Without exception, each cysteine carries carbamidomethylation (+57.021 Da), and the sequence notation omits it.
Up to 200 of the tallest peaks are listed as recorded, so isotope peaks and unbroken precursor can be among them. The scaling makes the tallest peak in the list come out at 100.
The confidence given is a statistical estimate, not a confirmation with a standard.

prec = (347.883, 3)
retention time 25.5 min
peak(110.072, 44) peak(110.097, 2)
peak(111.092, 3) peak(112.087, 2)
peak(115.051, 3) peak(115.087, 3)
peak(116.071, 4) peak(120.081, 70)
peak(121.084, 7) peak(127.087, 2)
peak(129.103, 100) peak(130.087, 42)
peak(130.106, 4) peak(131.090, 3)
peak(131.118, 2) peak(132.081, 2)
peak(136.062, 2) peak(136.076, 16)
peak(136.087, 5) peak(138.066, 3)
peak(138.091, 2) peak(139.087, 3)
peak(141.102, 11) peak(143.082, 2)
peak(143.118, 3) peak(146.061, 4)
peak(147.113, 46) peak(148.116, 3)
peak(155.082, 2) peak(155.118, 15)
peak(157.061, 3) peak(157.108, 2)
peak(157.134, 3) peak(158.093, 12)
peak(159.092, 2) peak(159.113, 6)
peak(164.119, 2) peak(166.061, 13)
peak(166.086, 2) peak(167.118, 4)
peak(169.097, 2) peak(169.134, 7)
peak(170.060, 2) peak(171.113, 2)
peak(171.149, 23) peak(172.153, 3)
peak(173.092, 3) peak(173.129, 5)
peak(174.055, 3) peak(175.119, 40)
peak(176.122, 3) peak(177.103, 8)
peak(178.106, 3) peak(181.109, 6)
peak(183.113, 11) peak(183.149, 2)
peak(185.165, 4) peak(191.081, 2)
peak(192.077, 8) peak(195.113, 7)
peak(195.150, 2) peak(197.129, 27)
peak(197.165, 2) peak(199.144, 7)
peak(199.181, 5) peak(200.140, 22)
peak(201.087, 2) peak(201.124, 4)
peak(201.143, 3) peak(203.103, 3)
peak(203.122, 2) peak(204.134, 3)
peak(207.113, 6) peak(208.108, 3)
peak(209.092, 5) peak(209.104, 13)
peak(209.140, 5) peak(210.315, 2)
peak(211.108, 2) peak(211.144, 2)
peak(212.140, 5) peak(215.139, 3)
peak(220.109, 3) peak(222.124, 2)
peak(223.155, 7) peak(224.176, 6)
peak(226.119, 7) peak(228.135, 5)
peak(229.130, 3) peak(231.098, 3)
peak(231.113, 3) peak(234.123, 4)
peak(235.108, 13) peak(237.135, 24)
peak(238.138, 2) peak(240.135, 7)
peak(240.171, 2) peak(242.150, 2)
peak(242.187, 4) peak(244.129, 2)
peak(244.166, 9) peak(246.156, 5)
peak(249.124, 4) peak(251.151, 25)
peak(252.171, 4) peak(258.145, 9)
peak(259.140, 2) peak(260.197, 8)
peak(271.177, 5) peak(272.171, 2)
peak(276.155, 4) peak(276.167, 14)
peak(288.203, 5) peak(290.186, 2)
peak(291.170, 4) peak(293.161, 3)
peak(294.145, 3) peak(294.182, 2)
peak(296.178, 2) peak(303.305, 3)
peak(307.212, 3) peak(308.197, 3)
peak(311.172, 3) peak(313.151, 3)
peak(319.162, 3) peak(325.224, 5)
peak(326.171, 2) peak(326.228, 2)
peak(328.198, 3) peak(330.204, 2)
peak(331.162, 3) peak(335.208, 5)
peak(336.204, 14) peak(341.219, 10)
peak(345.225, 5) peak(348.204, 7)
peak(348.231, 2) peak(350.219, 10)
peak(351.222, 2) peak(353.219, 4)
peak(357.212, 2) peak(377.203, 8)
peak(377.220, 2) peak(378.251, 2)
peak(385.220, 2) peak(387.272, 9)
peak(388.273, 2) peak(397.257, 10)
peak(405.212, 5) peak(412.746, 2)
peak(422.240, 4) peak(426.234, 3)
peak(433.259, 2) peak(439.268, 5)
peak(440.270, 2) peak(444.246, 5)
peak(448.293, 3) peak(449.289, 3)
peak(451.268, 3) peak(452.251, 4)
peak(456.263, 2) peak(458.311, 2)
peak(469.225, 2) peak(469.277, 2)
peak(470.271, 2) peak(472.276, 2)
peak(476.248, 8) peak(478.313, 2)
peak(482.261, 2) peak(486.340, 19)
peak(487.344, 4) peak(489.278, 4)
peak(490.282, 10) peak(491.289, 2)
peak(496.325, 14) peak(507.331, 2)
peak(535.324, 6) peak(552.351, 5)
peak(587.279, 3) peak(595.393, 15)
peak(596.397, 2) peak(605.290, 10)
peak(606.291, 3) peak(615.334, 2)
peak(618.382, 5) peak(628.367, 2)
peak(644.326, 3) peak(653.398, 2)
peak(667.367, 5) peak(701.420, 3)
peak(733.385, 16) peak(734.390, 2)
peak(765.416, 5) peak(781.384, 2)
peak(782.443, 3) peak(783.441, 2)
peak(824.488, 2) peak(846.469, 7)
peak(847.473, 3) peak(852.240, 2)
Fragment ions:
y1-H2O: 129.103
y1-NH3: 130.087
y1-H2O 13C: 130.106
y1-NH3 13C: 131.090
y1: 147.113
y1 13C: 148.116
a2: 200.140
a2 13C: 201.143
b2-NH3: 211.108
b2: 228.135
y2-H2O: 242.187
y2: 260.197
y7+++: 272.171
b3: 341.219
y6: 701.420
b7-NH3: 765.416
b7: 782.443
b7 13C: 783.441
Rank 1: NLLNLDVIK
ID confidence: fairly high, 90%
Elemental formula: C47H84N12O14
Calculated monoisotopic mass: 1040.6230 Da
Bond coverage: 4 of 8
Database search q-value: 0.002
Source protein: WD repeat domain 36 (Wdr36, Q3TAQ9)
Location: 712-720
Observed mass: 1040.627 Da
Order taken from the database: N1-L2, N4-V7

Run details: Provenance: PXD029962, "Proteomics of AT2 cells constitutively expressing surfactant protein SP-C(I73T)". The sample under study is from Mus musculus. The sample: strain: C57BL/6J; material: isolated lung alveolar type 2 cells; genotype: Sftpc I73T knock-in with Emc3 deletion in AT2 cells (I73T/CreERT;Emc3 flox/flox). enzyme=trypsin. Spectra were recorded on Q Exactive HF using HCD fragmentation.